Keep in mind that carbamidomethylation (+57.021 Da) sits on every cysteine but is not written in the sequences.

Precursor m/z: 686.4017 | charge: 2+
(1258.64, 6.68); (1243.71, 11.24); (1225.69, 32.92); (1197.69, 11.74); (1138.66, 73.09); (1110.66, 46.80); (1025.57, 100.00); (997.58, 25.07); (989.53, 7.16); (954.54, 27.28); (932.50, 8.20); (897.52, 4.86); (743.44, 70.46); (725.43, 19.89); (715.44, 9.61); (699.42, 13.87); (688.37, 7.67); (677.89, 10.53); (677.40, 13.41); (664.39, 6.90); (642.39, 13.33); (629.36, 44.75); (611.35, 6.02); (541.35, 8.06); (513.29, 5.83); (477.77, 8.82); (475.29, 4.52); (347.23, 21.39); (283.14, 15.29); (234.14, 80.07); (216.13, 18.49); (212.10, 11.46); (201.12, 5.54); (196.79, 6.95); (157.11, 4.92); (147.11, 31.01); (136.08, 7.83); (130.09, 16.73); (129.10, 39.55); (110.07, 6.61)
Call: RIISATTPGGALSK [0.99]
PTMs: none; Molecular formula: C59H106N18O19; Monoisotopic mass: 1370.7882 Da; Share of listed intensity explained: 91%; Bonds covered: 9 of 13; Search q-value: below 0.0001; Protein: Biotin carboxylase (SMACR_09567, A0A8S8ZG96); Protein positions: 2161-2174; Taxon: Sordaria macrospora; Observed mass: 1370.789 Da; Order not fixed by the main ion series: R1-I3, S4-A5, P8-G9
Matched peaks: y1-H2O = 129.10; y1-NH3 = 130.09; y1 = 147.11; internal IS = 201.12; internal PGG = 212.10; y2-H2O = 216.13; y2 = 234.14; internal PGGA = 283.14; y3 = 347.23; y5 = 475.29; b10^2 = 477.77; b11^2 = 513.29; b5 = 541.35; y7-H2O = 611.35; y7 = 629.36; b6 = 642.39; precursor-H2O^2 = 677.40; precursor-NH3^2 = 677.89; a7 = 715.44; b7-H2O = 725.43; b7 = 743.44; b9 = 897.52; b10 = 954.54; y11 = 989.53; a11 = 997.58; b11 = 1025.57; a12 = 1110.66; b12 = 1138.66; y13-H2O = 1197.69; b13 = 1225.69

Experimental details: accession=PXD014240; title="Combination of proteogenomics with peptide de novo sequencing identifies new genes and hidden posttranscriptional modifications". The sample was taken from Sordaria macrospora. Sample conditions: strain: R19027 (wild type); genotype: wild type; genome: PRJNA391581; material: mycelium; time: 7 days; medium: BMM liquid medium; method: trypsin digestion, pH 8. Digest: trypsin.